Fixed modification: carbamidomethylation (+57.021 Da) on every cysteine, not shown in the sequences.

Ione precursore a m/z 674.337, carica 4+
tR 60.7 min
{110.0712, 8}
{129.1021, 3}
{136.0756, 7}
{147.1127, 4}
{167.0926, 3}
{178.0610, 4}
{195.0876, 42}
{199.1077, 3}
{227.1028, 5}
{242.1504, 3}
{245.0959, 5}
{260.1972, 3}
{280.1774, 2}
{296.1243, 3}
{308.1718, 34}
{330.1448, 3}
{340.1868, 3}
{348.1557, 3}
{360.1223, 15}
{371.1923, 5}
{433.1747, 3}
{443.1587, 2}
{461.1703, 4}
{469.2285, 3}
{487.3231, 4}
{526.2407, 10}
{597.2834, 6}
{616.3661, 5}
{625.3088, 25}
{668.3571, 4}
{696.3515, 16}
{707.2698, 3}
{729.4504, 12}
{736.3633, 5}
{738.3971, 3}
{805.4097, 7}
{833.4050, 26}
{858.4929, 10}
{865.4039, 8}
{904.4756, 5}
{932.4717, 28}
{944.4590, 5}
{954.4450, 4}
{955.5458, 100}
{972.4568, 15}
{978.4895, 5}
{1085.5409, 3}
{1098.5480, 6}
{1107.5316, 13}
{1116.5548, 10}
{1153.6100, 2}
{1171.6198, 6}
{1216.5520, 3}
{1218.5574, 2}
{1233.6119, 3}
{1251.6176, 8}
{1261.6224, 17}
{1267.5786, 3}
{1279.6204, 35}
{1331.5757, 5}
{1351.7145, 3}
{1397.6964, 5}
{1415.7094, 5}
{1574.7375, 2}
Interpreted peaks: y1+ +K = 147.1127; y2+ +L = 260.1972; y4+ +QV = 487.3231; y5+ +E = 616.3661; y6+ +L = 729.4504; y7+ +E = 858.4929; y8+ +P = 955.5458; y10+ +DT = 1171.6198; y12+ +PM[Oxidation] = 1415.7094; b2+ +GH = 195.0876; b3+ +I = 308.1718; b7+ = 696.3515; b8+ +H = 833.4050; b9+ +V = 932.4717; b11+ +PS = 1116.5548; b12+ +Y = 1279.6204; y1-H2O+ = 129.1021; y10-H2O+ = 1153.6100; y12-CH4SO+ = 1351.7145; y12-H2O+ = 1397.6964; b11-H2O+ = 1098.5480; b15-CH4SO+ = 1574.7375; a2+ = 167.0926; a3+ = 280.1774; a8+ = 805.4097; a9+ = 904.4756; internal TP = 199.1077; internal PE = 227.1028; internal PM[Oxidation] = 245.0959; internal PSY-H2O = 330.1448; internal PEL = 340.1868; internal PSY = 348.1557; internal PM[Oxidation]D = 360.1223; internal PM[Oxidation]DT = 461.1703; internal PELE = 469.2285; internal PGAYH = 526.2407; internal PELEQ = 597.2834; internal PGAYHV = 625.3088; internal PSYPM[Oxidation]D = 707.2698; Imm-H = 110.0712; Imm-Y = 136.0756
Best candidate: GHIPGAYHVPSYPM[Oxidation]DTPELEQVLK
Posterior probability: 99%
Modified residues: oxidation on M14
Elemental formula: C122H184N30O37S
Monoisotopic mass: 2693.3159 Da
Cleavages seen: 15 of 23
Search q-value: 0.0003
Precursor neutral mass: 2693.319 Da
Order taken from the database: G1-H2, P4-Y7, P10-S11, P13-M14, D15-T16, Q21-V22
Probably co-isolated: LQEIEGLEFDR, charge 2, m/z 674.84; its peaks: b2+ = 242.1504; b3+ = 371.1923; y6+ = 736.3633; y7+ = 865.4039; y8+ = 978.4895; y9+ = 1107.5316

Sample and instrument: The peptides come from proteins digested with trypsin. The mass spectrometer was Orbitrap Exploris 480.